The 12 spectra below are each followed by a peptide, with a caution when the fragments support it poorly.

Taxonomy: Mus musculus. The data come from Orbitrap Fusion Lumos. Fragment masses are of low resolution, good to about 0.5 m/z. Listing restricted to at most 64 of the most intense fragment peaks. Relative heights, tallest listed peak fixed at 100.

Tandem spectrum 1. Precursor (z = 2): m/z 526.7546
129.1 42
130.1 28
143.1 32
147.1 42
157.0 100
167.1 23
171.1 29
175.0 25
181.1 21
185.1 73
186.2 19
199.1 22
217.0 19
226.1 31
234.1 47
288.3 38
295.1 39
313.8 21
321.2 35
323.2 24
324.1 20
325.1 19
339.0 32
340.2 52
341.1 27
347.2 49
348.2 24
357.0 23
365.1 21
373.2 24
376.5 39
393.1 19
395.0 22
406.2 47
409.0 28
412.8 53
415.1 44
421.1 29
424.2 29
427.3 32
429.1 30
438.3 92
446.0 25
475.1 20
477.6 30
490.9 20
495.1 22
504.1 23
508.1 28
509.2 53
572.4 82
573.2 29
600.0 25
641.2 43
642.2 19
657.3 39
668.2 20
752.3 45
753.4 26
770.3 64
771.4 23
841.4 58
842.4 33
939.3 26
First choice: LAES(+79.97)PQLSK, probability 0.99
Calculated mass: 1051.4951 Da
Order not shown by the fragments: E3-S4
Peak annotations: y1-H2O = 129.1, y1 = 147.1, a2 = 157.0, b2-H2O = 167.1, b2 = 185.1, y2 = 234.1, y6-H3PO4++ = 321.2, y3 = 347.2, y4 = 475.1, y5 = 572.4, y5 isotope = 573.2, y7-H3PO4 = 770.3, y7-H3PO4 isotope = 771.4, y8-H3PO4 = 841.4, y8-H3PO4 isotope = 842.4, y8 = 939.3

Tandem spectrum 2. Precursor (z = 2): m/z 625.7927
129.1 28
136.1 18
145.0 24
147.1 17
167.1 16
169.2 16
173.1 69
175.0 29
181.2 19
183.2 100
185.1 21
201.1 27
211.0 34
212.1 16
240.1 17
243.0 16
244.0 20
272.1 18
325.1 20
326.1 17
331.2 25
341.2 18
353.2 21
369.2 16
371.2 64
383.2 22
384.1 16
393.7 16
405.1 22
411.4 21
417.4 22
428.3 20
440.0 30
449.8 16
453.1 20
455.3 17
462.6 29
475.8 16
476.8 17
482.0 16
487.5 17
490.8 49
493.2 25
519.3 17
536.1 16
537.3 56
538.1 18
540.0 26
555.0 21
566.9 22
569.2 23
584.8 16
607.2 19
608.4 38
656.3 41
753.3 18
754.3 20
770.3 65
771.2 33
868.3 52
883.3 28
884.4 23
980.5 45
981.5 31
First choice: ATPLNSES(+79.97)PVR, probability 0.99
Calculated mass: 1249.5704 Da
Order not shown by the fragments: A1-T2, P3-L4, S6-S8, P9-V10
Peak annotations: a2 = 145.0, b2 = 173.1, y1 = 175.0, y3-H2O = 353.2, y3 = 371.2, b4 = 383.2, y9-H3PO4++ = 490.8, y9++ = 540.0, y5-H3PO4 = 569.2, y6-H3PO4 = 656.3, y6 = 754.3, y7-H3PO4 = 770.3, y7-H3PO4 isotope = 771.2, y7 = 868.3, y9-H3PO4 = 980.5

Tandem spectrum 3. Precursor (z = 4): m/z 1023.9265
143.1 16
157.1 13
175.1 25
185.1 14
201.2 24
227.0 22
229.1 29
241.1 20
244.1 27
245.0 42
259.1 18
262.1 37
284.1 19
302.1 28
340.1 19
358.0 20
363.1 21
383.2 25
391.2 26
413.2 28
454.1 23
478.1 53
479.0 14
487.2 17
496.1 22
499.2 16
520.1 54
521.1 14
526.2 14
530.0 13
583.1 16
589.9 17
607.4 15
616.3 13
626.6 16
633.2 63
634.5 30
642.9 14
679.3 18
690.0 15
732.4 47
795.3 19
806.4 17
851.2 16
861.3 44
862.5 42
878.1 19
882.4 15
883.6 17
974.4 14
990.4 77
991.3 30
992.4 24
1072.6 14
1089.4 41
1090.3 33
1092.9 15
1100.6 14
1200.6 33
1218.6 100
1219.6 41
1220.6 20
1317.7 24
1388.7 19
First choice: no confident match

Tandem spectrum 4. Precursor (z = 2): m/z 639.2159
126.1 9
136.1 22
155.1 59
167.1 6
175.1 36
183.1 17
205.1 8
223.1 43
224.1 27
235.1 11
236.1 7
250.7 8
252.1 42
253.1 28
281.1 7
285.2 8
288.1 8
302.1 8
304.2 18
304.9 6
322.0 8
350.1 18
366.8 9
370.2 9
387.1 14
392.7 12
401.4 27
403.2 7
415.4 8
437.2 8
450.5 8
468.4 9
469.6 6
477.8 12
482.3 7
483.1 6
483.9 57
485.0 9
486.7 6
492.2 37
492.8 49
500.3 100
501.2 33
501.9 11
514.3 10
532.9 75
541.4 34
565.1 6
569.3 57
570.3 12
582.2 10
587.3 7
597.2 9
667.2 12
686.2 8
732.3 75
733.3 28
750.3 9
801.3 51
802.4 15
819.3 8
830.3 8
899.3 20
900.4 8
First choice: S(+79.97)LS(+79.97)YS(+79.97)PVER, probability 0.98
Calculated mass: 1276.4179 Da
Order not shown by the fragments: S1-L2
Peak annotations: Imm-Y = 136.1, y1 = 175.1, b2-H3PO4 = 183.1, y4++ = 250.7, b2 = 281.1, y5-H3PO4++ = 285.2, y2 = 304.2, b3-H3PO4 = 350.1, y6-H3PO4++ = 366.8, y3 = 403.2, y4-H2O = 482.3, y4 = 500.3, y4 isotope = 501.2, y5-H3PO4 = 569.3, y5-H3PO4 isotope = 570.3, y5 = 667.2, y6-H3PO4 = 732.3, y6-H3PO4 isotope = 733.3, y6 = 830.3, y7-H3PO4 = 899.3, y7-H3PO4 isotope = 900.4

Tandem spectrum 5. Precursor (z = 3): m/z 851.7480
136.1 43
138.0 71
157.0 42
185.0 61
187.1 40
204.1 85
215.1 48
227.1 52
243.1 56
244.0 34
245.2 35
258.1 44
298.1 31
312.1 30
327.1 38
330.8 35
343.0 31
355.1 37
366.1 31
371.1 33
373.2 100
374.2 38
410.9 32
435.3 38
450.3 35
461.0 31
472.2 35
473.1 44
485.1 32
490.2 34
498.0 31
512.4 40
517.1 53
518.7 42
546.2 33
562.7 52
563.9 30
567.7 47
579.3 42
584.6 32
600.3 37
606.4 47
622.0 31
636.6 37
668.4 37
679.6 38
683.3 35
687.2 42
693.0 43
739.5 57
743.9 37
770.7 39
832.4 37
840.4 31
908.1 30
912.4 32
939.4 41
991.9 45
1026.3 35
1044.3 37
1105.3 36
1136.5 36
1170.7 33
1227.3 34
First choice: LEQTPVRDPS(+79.97)PEPDAPLLGSPEK as its M+1 isotope, probability 0.99
Calculated mass: 2551.2207 Da
Order not shown by the fragments: L1-E2, P5-V6, R7-D8, S10-E12, D14-A15, P16-L18, G19-S20, P21-K23
Peak annotations: a2 = 215.1, b2 = 243.1, a3 = 343.0, b3 = 371.1, y3 = 373.2, b4 = 472.2, y5 = 517.1, b9++ = 518.7, y11++ = 562.7, b6 = 668.4, y8 = 840.4, b8 = 939.4, y10 = 1026.3

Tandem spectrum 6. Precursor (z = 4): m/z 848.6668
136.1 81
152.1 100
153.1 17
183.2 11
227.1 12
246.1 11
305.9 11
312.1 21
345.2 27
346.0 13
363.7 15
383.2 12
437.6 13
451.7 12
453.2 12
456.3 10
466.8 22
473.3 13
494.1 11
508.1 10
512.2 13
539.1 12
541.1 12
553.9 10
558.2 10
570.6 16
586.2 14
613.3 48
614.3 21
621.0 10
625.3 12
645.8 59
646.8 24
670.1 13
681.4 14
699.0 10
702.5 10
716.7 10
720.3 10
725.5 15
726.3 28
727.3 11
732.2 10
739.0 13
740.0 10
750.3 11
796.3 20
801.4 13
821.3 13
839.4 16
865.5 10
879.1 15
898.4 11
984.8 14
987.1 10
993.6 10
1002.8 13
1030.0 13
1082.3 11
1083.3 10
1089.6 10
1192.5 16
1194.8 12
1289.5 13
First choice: no reliable match

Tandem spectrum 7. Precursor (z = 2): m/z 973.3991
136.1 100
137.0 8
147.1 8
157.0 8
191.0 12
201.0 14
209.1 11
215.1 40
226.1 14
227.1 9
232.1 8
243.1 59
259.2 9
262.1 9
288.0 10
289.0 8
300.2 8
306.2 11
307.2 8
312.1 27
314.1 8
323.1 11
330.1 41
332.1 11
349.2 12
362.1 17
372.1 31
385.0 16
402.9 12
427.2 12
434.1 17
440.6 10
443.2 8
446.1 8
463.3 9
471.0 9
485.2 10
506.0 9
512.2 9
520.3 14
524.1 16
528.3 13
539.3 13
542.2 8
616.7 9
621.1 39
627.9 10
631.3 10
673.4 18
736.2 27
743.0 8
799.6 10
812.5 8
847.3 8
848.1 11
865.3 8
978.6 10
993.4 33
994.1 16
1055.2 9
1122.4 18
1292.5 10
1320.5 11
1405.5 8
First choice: LEEALS(+79.97)TEGAEDTGNSDK, probability 0.80; else LEEALST(+79.97)EGAEDTGNSDK, probability 0.15
Peak annotations for the leading candidate: y1 = 147.1, a2 = 215.1, b2-NH3 = 226.1, b2 = 243.1, y2 = 262.1, y3-NH3 = 332.1, y3 = 349.2, b3 = 372.1, b4 = 443.2, y4-NH3 = 446.1, y4 = 463.3, y5 = 520.3, a5 = 528.3, b5-NH3 = 539.3, y6 = 621.1, y7 = 736.2, y8-H2O = 847.3, y8 = 865.3, y10 = 993.4, y11 = 1122.4, y13-H3PO4 = 1292.5, y14-H3PO4 = 1405.5

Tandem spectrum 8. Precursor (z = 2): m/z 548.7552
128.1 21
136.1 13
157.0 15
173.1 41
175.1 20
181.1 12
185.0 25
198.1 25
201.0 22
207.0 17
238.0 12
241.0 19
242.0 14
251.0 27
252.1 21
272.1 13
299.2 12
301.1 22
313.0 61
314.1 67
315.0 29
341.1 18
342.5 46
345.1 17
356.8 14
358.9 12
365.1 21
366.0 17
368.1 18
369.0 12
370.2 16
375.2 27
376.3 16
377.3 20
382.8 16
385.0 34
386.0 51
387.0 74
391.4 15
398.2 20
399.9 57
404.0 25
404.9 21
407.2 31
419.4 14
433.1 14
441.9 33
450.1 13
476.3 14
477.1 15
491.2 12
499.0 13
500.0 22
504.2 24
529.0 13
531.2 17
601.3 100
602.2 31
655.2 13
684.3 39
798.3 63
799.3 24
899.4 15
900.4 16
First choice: VTNT(+79.97)PESLR, probability 0.99
Calculated mass: 1095.4962 Da
Order not shown by the fragments: V1-T2, N3-T4, S7-L8
Peak annotations: y1-H2O = 157.0, a2 = 173.1, y1 = 175.1, b2 = 201.0, y5++ = 301.1, y3 = 375.2, b4-H3PO4 = 398.2, y7-H3PO4++ = 399.9, y4 = 504.2, y5 = 601.3, y5 isotope = 602.2, y6-H3PO4 = 684.3, y7-H3PO4 = 798.3, y7-H3PO4 isotope = 799.3, y8-H3PO4 = 899.4

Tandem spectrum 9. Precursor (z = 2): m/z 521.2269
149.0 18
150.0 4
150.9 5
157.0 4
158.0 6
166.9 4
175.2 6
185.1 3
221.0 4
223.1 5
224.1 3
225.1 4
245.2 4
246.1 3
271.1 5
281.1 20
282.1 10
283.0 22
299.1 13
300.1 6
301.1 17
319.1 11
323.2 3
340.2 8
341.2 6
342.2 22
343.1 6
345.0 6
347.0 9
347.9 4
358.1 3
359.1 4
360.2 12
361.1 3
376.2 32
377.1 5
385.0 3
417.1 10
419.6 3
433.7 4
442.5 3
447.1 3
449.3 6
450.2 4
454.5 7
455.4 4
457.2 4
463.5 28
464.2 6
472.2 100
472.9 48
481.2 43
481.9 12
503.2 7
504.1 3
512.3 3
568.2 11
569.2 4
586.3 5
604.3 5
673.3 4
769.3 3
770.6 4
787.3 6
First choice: RNS(+79.97)LDGGSR, probability 0.98
Calculated mass: 1040.4400 Da
Order not shown by the fragments: R1-N2, L4-D5, G7-S8
Peak annotations: y1-H2O = 157.0, y1-NH3 = 158.0, y1 = 175.2, y2-NH3 = 245.2, b2 = 271.1, y3-H2O = 301.1, y3 = 319.1, b3-H3PO4 = 340.2, y4-NH3 = 359.1, y4 = 376.2, y4 isotope = 377.1, p-H3PO4++ = 472.2, b5-H3PO4 = 568.2, b5-H3PO4 isotope = 569.2, y6-H2O = 586.3, y6 = 604.3, y7-H3PO4 = 673.3, b8-H3PO4 = 769.3, y8-H3PO4 = 787.3

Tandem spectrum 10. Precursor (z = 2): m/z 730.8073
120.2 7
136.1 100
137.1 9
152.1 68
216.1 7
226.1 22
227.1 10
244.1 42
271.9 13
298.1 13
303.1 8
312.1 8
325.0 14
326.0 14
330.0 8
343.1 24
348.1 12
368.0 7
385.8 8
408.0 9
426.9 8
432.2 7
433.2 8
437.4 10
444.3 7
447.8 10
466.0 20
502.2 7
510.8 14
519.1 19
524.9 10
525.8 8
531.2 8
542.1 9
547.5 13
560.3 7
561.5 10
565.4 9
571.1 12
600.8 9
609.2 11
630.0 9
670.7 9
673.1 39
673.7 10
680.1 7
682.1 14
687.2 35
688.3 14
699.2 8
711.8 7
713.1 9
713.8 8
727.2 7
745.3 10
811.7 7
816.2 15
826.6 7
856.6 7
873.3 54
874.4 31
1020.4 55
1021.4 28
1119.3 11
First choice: QDVFGEGS(+79.97)EERK, probability 0.99
Calculated mass: 1459.5981 Da
Order not shown by the fragments: Q1-D2, F4-G5, E6-S8, R11-K12
Peak annotations: Imm-F = 120.2, a2 = 216.1, b2-H2O = 226.1, b2 = 244.1, y2 = 303.1, b3-H2O = 325.0, b3-NH3 = 326.0, b3 = 343.1, y3 = 432.2, y8-H3PO4++ = 437.4, y9-H3PO4++ = 510.8, a5 = 519.1, b5 = 547.5, y4 = 561.5, y10++ or b11-H3PO4++ = 609.2, p-H3PO4++ = 682.1, y6-H3PO4 = 687.2, y6-H3PO4 isotope = 688.3, y7-H3PO4 = 816.2, y8-H3PO4 = 873.3, y8-H3PO4 isotope = 874.4, y9-H3PO4 = 1020.4, y9-H3PO4 isotope = 1021.4, y10-H3PO4 = 1119.3

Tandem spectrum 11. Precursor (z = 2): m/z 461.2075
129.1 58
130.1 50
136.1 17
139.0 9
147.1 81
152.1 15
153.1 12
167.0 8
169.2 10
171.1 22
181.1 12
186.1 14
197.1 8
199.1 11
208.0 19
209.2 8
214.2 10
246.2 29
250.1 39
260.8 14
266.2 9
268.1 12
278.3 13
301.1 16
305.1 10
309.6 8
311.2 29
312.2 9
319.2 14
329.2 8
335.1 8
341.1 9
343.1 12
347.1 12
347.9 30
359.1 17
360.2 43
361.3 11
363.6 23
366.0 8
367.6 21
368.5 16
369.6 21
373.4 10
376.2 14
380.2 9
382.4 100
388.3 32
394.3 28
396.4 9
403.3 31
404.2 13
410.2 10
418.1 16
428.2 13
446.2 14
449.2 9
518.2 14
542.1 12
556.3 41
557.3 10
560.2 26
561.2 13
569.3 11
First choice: T(+79.97)PSPPGTGK, probability 0.65; else TPS(+79.97)PPGTGK, probability 0.30
Peak annotations for the leading candidate: y1-H2O = 129.1, y1 = 147.1, b2-H3PO4 = 181.1, y2-H2O = 186.1, b3-H3PO4 = 268.1, y3 = 305.1, b3 = 366.0, y6 = 556.3, y6 isotope = 557.3, b5 = 560.2

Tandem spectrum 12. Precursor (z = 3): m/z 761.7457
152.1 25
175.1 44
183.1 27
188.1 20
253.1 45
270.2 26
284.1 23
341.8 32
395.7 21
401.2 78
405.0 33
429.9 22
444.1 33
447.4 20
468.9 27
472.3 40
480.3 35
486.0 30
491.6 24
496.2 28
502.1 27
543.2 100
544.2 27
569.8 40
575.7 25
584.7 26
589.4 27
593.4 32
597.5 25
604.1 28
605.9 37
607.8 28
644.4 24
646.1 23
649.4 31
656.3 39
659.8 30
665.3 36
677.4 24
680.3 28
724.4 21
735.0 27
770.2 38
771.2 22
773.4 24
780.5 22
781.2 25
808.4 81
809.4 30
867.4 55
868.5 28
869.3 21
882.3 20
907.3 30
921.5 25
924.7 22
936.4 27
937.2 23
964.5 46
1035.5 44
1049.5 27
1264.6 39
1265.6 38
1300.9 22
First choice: LRPLLSQLGGTLS(+79.97)PNLAAPER, probability 0.85; else LRPLLSQLGGT(+79.97)LSPNLAAPER, probability 0.15
Calculated mass: 2282.2148 Da
Order not shown by the fragments: P3-L4, T11-S13, P19-E20
Peak annotations for the leading candidate: y1 = 175.1, b2-NH3 = 253.1, b2 = 270.2, y3 = 401.2, b7++ = 405.0, y9-H3PO4++ = 468.9, y4 = 472.3, b4 = 480.3, y5 = 543.2, y5 isotope = 544.2, y11-H3PO4++ = 575.7, b5 = 593.4, y12-H2O++ = 644.4, y6 = 656.3, b13-H3PO4++ = 659.8, b6 = 680.3, y20+++ = 724.4, y7 = 770.2, y7 isotope = 771.2, a7 = 780.5, b7 = 808.4, b7 isotope = 809.4, y8 = 867.4, y8 isotope = 868.5, b8 = 921.5, y9-H3PO4 = 936.4, b10 = 1035.5, y10-H3PO4 = 1049.5